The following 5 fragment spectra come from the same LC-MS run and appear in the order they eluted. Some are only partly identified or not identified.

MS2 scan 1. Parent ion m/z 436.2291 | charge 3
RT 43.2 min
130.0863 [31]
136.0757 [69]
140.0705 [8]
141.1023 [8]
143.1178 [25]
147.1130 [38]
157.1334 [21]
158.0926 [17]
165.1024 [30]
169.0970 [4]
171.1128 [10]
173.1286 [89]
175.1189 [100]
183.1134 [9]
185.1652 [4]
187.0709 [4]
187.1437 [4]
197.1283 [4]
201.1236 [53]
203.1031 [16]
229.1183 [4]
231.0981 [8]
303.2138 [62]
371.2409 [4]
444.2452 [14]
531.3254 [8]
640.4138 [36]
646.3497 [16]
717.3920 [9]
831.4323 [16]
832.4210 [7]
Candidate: FQSLNADIN(+0.98)KR [0.99]
Precursor mass error: -1.7 ppm | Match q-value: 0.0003
Annotation:
130.0863 [31] ?
136.0757 [69] ?
140.0705 [8] ?
141.1023 [8] ?
143.1178 [25] ?
147.1130 [38] ?
157.1334 [21] ?
158.0926 [17] y1-17
165.1024 [30] ?
169.0970 [4] ?
171.1128 [10] ?
173.1286 [89] ?
175.1189 [100] y1
183.1134 [9] ?
185.1652 [4] ?
187.0709 [4] ?
187.1437 [4] ?
197.1283 [4] ?
201.1236 [53] ?
203.1031 [16] ?
229.1183 [4] ?
231.0981 [8] ?
303.2138 [62] y2
371.2409 [4] ?
444.2452 [14] ?
531.3254 [8] y4
640.4138 [36] ?
646.3497 [16] y5
717.3920 [9] y6
831.4323 [16] y7
832.4210 [7] ?

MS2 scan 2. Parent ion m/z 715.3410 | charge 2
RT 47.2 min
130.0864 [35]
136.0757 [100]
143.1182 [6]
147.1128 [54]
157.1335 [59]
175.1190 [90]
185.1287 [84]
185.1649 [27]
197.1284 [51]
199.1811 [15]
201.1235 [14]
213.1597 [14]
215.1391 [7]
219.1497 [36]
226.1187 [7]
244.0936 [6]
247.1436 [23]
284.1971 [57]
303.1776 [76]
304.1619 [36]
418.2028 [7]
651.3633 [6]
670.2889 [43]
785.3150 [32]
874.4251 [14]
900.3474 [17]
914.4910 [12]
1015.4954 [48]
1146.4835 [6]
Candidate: ALVFVDN(+0.98)HDN(+0.98)QR [0.90]; else ALVFVDN(+0.98)HDNQ(+0.98)R [0.05]
These differ only in where the modification sits.
Precursor mass error: +2.9 ppm | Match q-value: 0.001
Annotation (first sequence):
130.0864 [35] ?
136.0757 [100] ?
143.1182 [6] ?
147.1128 [54] ?
157.1335 [59] a2
175.1190 [90] y1
185.1287 [84] b2
185.1649 [27] internal LV-28
197.1284 [51] ?
199.1811 [15] ?
201.1235 [14] ?
213.1597 [14] internal LV
215.1391 [7] ?
219.1497 [36] internal VF-28
226.1187 [7] ?
244.0936 [6] internal N(+0.98)Q
247.1436 [23] internal VF
284.1971 [57] b3
303.1776 [76] y2
304.1619 [36] ?
418.2028 [7] y3
651.3633 [6] ?
670.2889 [43] y5
785.3150 [32] y6
874.4251 [14] ?
900.3474 [17] y7
914.4910 [12] ?
1015.4954 [48] ?
1146.4835 [6] y9

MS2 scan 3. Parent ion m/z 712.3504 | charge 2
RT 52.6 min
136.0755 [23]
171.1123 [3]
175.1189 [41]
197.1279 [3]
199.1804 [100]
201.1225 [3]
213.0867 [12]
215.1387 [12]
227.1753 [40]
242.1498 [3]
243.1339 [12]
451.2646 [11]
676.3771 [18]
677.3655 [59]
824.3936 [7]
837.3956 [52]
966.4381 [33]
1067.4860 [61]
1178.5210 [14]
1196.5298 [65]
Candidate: ILEENM(+15.99)KLEC(+57.02)K as its M+1 isotope [0.70]; else anything else [0.30]
Annotation:
136.0755 [23] ?
171.1123 [3] ?
175.1189 [41] ?
197.1279 [3] ?
199.1804 [100] a2
201.1225 [3] ?
213.0867 [12] ?
215.1387 [12] internal LE-28
227.1753 [40] b2
242.1498 [3] ?
243.1339 [12] internal LE
451.2646 [11] ?
676.3771 [18] ?
677.3655 [59] y5
824.3936 [7] y6
837.3956 [52] ?
966.4381 [33] ?
1067.4860 [61] y8
1178.5210 [14] y9-18
1196.5298 [65] y9

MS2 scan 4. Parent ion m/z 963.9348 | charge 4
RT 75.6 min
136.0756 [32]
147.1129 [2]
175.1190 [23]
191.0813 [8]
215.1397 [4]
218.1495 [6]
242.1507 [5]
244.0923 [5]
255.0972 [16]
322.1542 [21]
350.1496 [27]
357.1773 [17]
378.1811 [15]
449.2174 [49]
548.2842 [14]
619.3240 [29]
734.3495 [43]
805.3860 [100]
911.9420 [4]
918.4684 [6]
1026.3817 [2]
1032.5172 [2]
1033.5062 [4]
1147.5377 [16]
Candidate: YWC(+57.02)N(+0.98)DGKTPGAVNAC(+57.02)HLSC(+57.02)SALLQDNIADAVAC(+57.02)AK as its M+1 isotope [0.25]; else YWC(+57.02)NDGKTPGAVN(+0.98)AC(+57.02)HLSC(+57.02)SALLQDNIADAVAC(+57.02)AK as its M+1 isotope [0.25]; else YWC(+57.02)N(+0.98)DGKTPGAVN(+0.98)AC(+57.02)HLSC(+57.02)SALLQDNIADAVAC(+57.02)AK [0.15]; else YWC(+57.02)N(+0.98)DGKTPGAVNAC(+57.02)HLSC(+57.02)SALLQ(+0.98)DNIADAVAC(+57.02)AK [0.10]; else anything else [0.25]
Annotation (first sequence):
136.0756 [32] immonium Y
147.1129 [2] y1
175.1190 [23] ?
191.0813 [8] ?
215.1397 [4] ?
218.1495 [6] y2
242.1507 [5] internal LQ
244.0923 [5] internal QD
255.0972 [16] ?
322.1542 [21] a2
350.1496 [27] b2
357.1773 [17] internal LQD
378.1811 [15] y3
449.2174 [49] y4
548.2842 [14] y5
619.3240 [29] y6
734.3495 [43] y7
805.3860 [100] y8
911.9420 [4] ?
918.4684 [6] y9
1026.3817 [2] ?
1032.5172 [2] y10
1033.5062 [4] ?
1147.5377 [16] y11

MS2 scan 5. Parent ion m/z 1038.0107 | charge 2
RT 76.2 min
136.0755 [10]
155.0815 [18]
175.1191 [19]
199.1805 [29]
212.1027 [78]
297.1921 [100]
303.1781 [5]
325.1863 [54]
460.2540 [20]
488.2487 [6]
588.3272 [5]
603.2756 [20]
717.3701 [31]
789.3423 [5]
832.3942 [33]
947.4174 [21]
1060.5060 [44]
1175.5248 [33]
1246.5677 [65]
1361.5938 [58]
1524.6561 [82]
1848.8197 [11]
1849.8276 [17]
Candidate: IIPGGIYN(+0.98)ADLN(+0.98)DEWVQR [0.99]
Precursor mass error: +2.9 ppm | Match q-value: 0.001
Annotation:
136.0755 [10] immonium Y
155.0815 [18] internal PG
175.1191 [19] y1
199.1805 [29] a2
212.1027 [78] internal PGG
297.1921 [100] ?
303.1781 [5] y2
325.1863 [54] internal IPGG
460.2540 [20] ?
488.2487 [6] internal PGGIY
588.3272 [5] y4
603.2756 [20] internal PGGIYN(+0.98)
717.3701 [31] y5
789.3423 [5] ?
832.3942 [33] y6
947.4174 [21] y7
1060.5060 [44] y8
1175.5248 [33] y9
1246.5677 [65] y10
1361.5938 [58] y11
1524.6561 [82] y12
1848.8197 [11] y16
1849.8276 [17] y16+i

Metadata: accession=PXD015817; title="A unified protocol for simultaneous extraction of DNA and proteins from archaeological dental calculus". The sample was taken from Homo sapiens. The study tests a unified protocol that extracts DNA and proteins together from archaeological dental calculus, against standard DNA-only and protein-only (FASP) protocols. Calculus from several individuals of differing age and preservation was extracted with both protein protocols at two starting weights (2 mg and 10 mg) and analysed by LC-MS/MS. Conditions of this sample: material: archaeological dental calculus. Cleavage enzyme: trypsin. MS/MS acquired on Q Exactive.